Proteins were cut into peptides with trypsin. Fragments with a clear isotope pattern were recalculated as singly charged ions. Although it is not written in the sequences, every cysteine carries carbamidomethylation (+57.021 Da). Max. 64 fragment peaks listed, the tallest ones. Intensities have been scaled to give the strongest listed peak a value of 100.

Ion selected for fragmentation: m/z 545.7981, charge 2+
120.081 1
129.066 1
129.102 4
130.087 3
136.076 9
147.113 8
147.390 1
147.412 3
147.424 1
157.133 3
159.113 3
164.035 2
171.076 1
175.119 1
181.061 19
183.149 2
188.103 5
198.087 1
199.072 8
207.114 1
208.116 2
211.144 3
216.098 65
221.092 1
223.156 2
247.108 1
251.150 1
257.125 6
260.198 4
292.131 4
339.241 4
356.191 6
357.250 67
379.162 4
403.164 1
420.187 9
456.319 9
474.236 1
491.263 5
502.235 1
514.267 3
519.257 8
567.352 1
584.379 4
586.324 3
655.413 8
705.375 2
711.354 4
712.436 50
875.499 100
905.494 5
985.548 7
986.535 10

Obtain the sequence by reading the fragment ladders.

The precursor ion at m/z 545.7981 carries charge 2+, so its neutral mass is 1089.582 Da.

Here is the y series, read from the C-terminus and starting from water plus a proton (19.018):
y1 147.113: +128.095 = K
y2 260.198: +113.085 = L/I
y3 357.250: +97.052 = P
y4 456.319: +99.069 = V
y5 584.379: +128.060 = Q
y6 655.413: +71.034 = A
y7 712.436: +57.023 = G
y8 875.499: +163.063 = Y
From the final y ion to the whole peptide (MH+): 215.09 = a mass that would fit N + T, or Q + S

b ladder, starting at 1.007 for a proton, read from the N-terminus:
b2 216.098: +215.091 = a mass that would fit N + T, or Q + S
b3 379.162: +163.064 = Y

What the steps support is (215.091 Da)YGAQVPLK; they leave the rest open. Leu and Ile weigh the same, so both are written L.

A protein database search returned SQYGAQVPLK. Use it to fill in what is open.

SQ accounts for the 215.091 gap (calc. 215.091).
Peptide mass: 1089.582 Da (calculated).

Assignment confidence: confident
Explained peaks:
* 147.113 = y1 +K
* 260.198 = y2 +L
* 357.250 = y3 +P
* 456.319 = y4 +V
* 584.379 = y5 +Q
* 655.413 = y6 +A
* 712.436 = y7 +G
* 875.499 = y8 +Y
* 216.098 = b2 +SQ
* 379.162 = b3 +Y
* 129.102 = y1-H2O
* 130.087 = y1-NH3
* 339.241 = y3-H2O
* 567.352 = y5-NH3
* 986.535 = y9-NH3
* 198.087 = b2-H2O
* 199.072 = b2-NH3
* 188.103 = a2
* 129.066 = internal-GA
* 183.149 = internal-PL-CO
* 211.144 = internal-PL
* 221.092 = internal-YG
* 257.125 = internal-GAQ
* 292.131 = internal-QY
* 356.191 = internal-GAQV
* 420.187 = internal-QYGA
* 136.076 = Y immonium